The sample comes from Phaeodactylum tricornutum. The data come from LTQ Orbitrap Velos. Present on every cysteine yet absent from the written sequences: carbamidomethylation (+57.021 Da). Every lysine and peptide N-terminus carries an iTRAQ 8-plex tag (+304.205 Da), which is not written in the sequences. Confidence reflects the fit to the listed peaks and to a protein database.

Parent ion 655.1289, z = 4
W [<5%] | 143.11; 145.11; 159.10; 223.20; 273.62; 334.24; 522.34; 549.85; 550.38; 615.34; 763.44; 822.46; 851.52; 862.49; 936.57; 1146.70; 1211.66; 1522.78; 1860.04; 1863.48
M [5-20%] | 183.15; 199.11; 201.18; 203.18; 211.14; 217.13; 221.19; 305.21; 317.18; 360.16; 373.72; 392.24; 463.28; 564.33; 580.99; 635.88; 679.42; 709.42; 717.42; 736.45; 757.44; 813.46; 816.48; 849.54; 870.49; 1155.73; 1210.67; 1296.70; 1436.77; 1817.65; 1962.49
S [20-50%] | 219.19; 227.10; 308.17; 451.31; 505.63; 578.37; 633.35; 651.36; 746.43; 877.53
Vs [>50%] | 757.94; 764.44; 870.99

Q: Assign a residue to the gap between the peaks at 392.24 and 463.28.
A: A residue mass of 71.04, that of alanine (A), matches the observed gap of 71.04.

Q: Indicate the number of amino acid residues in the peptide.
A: Number of residues: 16.

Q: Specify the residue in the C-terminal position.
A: Lysine, symbol K.

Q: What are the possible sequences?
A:
  SATSLLPEPFDGSQKK (high, 99%)

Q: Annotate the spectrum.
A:
| m/z | ion |
|---|---|
| 757.94 | y8 2+ |
| 870.99 | y10 2+ |
| 764.44 | b5 |
| 877.53 | b6 |
| 505.63 | y8 3+ |
| 651.36 | b4 |
| 633.35 | b4-H2O |
| 578.37 | y5 2+ |
| 451.31 | y1 |
| 227.10 | int(PE) |
| 746.43 | b5-H2O |
| 635.88 | y6 2+ |
| 199.11 | int(PE-CO) |
| 709.42 | y7 2+ |
| 736.45 | a5 |
| 360.16 | int(PFD) |
| 580.99 | y10 3+ |
| 813.46 | y9-H2O 2+ |
| 305.21 | cleaved tag |
| 564.33 | b3 |
| 1155.73 | y5 |
| 183.15 | int(LP-CO) |
| 211.14 | int(LP) |
| 463.28 | b2 |
| 849.54 | a6 |
| 392.24 | b1 |
| 822.46 | y9 2+ |
| 549.85 | y4 2+ |